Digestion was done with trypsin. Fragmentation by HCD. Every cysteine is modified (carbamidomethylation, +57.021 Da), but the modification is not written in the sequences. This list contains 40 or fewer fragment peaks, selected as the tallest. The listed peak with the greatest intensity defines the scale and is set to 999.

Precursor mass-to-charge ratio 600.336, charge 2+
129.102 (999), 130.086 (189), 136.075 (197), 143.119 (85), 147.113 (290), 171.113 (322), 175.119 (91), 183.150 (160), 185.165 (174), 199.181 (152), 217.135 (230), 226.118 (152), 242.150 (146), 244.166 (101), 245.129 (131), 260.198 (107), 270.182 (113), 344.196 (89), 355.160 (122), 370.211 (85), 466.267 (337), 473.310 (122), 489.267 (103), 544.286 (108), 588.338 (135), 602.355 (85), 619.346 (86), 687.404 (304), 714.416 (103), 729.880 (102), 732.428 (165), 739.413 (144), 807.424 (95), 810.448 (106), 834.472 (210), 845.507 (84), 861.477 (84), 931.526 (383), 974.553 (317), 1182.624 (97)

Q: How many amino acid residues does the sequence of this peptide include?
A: It contains 10 residues.

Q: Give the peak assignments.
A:
| m/z | ion |
|---|---|
| 974.55 | y8 |
| 732.43 | y6 |
| 226.12 | b2 |
| 355.16 | b3 |
| 714.42 | y6-H2O |
| 175.12 | y1 |
| 619.35 | y5 |
| 845.51 | y7 |

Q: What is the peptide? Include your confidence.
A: {"PQEILELTTR": 0.99}

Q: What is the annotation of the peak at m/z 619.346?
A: At m/z 619.346: y5, corresponding to the last 5 residues (ELTTR), charge 1+.

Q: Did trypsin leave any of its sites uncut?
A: Missed sites: 0.

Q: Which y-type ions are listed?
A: y1, y5, y6, y7 and y8.